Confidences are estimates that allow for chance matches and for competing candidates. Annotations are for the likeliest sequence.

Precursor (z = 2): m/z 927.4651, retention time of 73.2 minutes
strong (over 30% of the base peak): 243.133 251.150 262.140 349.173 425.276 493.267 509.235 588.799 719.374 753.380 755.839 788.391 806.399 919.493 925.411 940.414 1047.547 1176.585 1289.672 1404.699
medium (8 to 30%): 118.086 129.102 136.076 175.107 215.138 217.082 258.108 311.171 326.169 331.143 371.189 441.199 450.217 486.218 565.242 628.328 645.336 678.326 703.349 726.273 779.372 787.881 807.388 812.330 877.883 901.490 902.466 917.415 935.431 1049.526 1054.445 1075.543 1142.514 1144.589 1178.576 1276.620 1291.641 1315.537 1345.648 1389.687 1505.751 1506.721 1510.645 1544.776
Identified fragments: y(1)+ +V = 118.086, y(2)+ +G = 175.107, y(3)+ +S = 262.140, y(4)+ +S = 349.173, y(5)+ +T = 450.217, y(6)+ +D = 565.242, y(7)+ +L = 678.326, y(9)+ +QE = 935.431, b(2)+ +HL = 251.150, b(4)+ +EE = 509.235, b(6)+ +PL = 719.374, b(7)+ +S = 806.399, b(8)+ +L = 919.493, b(9)+ +Q = 1047.547, b(10)+ +E = 1176.585, b(10)++ = 588.799, b(11)+ +L = 1289.672, b(11)++ = 645.336, b(12)+ +D = 1404.699, b(13)+ +T = 1505.751, b(13)++ = 753.380, y(9)-H2O+ = 917.415, b(7)-H2O+ = 788.391, b(8)-H2O+ = 901.490, b(14)-H2O++ = 787.881, internal LE-CO = 215.138, internal DT = 217.082, internal LE = 243.133, internal QE = 258.108, internal QELD = 486.218
Possible peptides: {"HLEEPLSLQELDTSSGV": "near certain, 99%"}
Modified residues: none
Formula: C79H128N20O31
Calculated mass: 1852.9054 Da
Explained intensity: 60%
Backbone bonds with an ion: 13 of 16
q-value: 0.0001
From protein: Coronin-1A (CORO1A, P31146)

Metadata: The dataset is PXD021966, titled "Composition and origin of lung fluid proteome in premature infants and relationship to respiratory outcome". Source species: Homo sapiens. Recorded for this sample: material: tracheal aspirate; clinical group: intubated premature infant with lung injury. enzyme=trypsin. MS instrument: Q Exactive | fragmentation: HCD.